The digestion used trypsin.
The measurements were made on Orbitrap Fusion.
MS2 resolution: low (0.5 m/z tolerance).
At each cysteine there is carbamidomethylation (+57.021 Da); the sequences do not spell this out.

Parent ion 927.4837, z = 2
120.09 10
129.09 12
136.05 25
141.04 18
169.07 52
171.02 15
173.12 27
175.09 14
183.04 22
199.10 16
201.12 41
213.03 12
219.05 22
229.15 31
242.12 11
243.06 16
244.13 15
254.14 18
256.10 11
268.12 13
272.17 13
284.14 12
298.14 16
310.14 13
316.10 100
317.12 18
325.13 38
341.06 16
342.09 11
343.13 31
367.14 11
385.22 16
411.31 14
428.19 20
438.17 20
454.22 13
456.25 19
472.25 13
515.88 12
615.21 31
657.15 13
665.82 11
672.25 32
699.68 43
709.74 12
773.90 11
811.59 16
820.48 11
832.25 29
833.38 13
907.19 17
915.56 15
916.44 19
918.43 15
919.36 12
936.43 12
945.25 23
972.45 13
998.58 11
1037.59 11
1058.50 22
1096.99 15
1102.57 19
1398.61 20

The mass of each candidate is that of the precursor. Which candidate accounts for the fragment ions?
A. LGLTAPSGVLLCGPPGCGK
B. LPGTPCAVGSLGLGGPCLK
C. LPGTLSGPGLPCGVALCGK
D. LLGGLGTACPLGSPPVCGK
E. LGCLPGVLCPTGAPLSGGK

A. b and y ions that find a matching peak: 11 for A, 3 for B, 2 for C, 5 for D and 2 for E.

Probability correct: 99%
Fragment assignments: [(129.09, "y1-H2O"), (171.02, "b2"), (256.10, "a3"), (284.14, "b3"), (367.14, "b4-H2O"), (385.22, "b4"), (428.19, "a5"), (438.17, "b5-H2O"), (456.25, "b5"), (615.21, "y6"), (672.25, "y7"), (699.68, "y14++"), (832.25, "y8"), (833.38, "y8 isotope"), (918.43, "p-H2O++"), (945.25, "y9"), (1058.50, "y10"), (1398.61, "y14")]